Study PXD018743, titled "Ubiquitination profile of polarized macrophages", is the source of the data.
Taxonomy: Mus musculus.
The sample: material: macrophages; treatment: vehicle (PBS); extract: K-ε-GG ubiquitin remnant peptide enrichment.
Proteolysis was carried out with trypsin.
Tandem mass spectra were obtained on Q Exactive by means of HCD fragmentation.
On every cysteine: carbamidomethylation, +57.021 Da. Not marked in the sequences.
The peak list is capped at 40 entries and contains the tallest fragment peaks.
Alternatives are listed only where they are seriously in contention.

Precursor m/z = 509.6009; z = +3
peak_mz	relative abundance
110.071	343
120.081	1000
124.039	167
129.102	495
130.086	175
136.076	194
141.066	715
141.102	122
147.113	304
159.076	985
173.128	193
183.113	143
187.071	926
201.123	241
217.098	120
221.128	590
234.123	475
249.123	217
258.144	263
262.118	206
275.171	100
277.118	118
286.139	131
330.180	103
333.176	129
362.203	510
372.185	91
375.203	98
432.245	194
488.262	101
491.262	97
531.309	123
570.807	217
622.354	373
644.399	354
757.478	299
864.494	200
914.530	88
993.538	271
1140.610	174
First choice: GEVTFEK(gg)IFSQK [0.99]
Monoisotopic mass: 1525.7777 Da
Mass error: +2.1 ppm
Bond coverage: 9 of 11
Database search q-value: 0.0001
From protein: Beta-adrenergic receptor kinase 1 (Grk2, Q99MK8)
Organism: Mus musculus
Observed mass: 1525.781 Da
Residues the ladder does not order: G1-E2, I8-F9
Peak annotations: 120.081 (imm F); 159.076 (a2); 187.071 (b2); 221.128 (int TF-CO); 362.203 (y3); 129.102 (y1-H2O); 622.354 (y5); 147.113 (y1); 993.538 (y7); 258.144 (a3); 201.123 (int VT); 570.807 (y8^2); 249.123 (int TF); 864.494 (y6); 173.128 (int VT-CO); 130.086 (y1-NH3); 1140.610 (y8); 183.113 (int VT-H2O); 286.139 (b3); 277.118 (int FE); 488.262 (y7-H2O^2); 275.171 (y2); 491.262 (y4-H2O); 372.185 (int EK(gg))